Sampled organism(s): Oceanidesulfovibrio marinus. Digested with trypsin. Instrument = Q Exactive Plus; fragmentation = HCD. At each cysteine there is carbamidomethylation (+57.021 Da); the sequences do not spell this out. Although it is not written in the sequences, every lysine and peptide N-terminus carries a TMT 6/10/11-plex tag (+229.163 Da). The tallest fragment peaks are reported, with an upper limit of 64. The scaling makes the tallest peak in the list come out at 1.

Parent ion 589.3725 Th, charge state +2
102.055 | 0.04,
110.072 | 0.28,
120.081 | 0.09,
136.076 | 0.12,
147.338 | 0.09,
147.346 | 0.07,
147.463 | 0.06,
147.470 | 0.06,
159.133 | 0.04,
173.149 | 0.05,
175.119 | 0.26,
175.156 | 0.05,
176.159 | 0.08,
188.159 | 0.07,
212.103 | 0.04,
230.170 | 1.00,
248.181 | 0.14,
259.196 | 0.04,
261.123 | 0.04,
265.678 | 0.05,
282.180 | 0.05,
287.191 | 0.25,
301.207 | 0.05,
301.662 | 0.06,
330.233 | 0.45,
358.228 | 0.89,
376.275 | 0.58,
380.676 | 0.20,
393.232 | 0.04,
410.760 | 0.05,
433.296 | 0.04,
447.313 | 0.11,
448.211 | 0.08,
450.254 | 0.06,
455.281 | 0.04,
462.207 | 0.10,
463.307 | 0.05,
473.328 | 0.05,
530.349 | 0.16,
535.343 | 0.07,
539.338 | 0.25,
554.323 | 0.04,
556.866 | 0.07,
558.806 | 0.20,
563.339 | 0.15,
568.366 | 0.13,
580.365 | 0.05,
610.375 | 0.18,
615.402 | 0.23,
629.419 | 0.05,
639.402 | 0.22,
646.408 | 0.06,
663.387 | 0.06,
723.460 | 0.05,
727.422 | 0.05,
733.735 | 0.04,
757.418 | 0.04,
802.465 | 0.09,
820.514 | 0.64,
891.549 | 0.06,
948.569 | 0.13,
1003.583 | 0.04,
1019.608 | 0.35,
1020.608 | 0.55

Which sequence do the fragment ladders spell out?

Given a precursor m/z of 589.3725 and a charge of 2+, the neutral mass equals 1176.730 Da.

The y ladder begins at 19.018 (water plus a proton) and is read from the C-terminus:
y1 376.275: +357.257 = K(+229.16)
y2 539.338: +163.063 = Y
y3 610.375: +71.037 = A
y4 723.460: +113.085 = L/I
y5 820.514: +97.054 = P
y6 891.549: +71.035 = A
Beyond the last y ion, up to the whole peptide (MH+): 286.19 = G with the terminal +229.16

b ions: N-terminus first, starting mass one proton (1.007):
b1 287.191: +286.184 = G with the terminal +229.16
b2 358.228: +71.037 = A
b3 455.281: +97.053 = P
b4 568.366: +113.085 = L/I
b5 639.402: +71.036 = A
b6 802.465: +163.063 = Y
Whole peptide (MH+, less water) minus the last b ion: 357.26 = K(+229.16)

The match is GAPLAYK (calculated mass 1176.727 Da). The ladders do not distinguish L from I.

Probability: 0.99
Ion assignments:
376.275: y1
539.338: y2
610.375: y3
723.460: y4
820.514: y5
410.760: y5++
891.549: y6
287.191: b1
358.228: b2
455.281: b3
568.366: b4
639.402: b5
802.465: b6
259.196: a1
330.233: a2
580.365: p-H2O++
282.180: int. APL
136.076: imm(Y)
230.170: intact tag